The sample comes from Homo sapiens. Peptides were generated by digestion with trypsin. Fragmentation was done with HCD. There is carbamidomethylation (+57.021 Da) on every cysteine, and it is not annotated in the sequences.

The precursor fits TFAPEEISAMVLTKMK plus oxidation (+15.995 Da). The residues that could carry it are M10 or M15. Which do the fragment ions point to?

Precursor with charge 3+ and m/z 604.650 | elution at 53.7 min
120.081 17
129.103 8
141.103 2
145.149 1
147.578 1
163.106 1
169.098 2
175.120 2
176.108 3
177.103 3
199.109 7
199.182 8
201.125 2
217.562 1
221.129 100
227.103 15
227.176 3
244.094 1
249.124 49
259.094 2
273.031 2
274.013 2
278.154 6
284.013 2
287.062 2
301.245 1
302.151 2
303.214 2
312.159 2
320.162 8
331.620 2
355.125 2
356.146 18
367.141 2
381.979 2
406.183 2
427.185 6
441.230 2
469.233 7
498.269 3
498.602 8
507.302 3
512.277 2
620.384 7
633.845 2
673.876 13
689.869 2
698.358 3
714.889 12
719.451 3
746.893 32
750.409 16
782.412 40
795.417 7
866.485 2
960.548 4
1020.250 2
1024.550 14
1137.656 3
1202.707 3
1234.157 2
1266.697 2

The modification lies on M10, hence TFAPEEISAM[+15.9949]VLTKMK. ion(s): y2 at 278.154, y4 at 507.302 and y5 at 620.384 | fits: M10 | does not fit: M15.

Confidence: 99%
Fragment assignments: 120.081: Imm-F, 129.103: y1-H2O, 141.103: int AP-CO, 169.098: int AP, 199.109: int PE-CO, 201.125: int IS, 221.129: a2, 227.103: int PE, 249.124: b2, 259.094: int EE, 278.154: y2, 302.151: b3-H2O, 320.162: b3, 356.146: int PEE, 427.185: int APEE, 469.233: int PEEI, 507.302: y4, 620.384: y5, 633.845: y11²⁺, 714.889: y13-CH4SO²⁺, 719.451: y6, 746.893: y13²⁺, 750.409: y14-CH4SO²⁺, 782.412: y14²⁺, 866.485: y7, 1024.550: y9, 1266.697: y11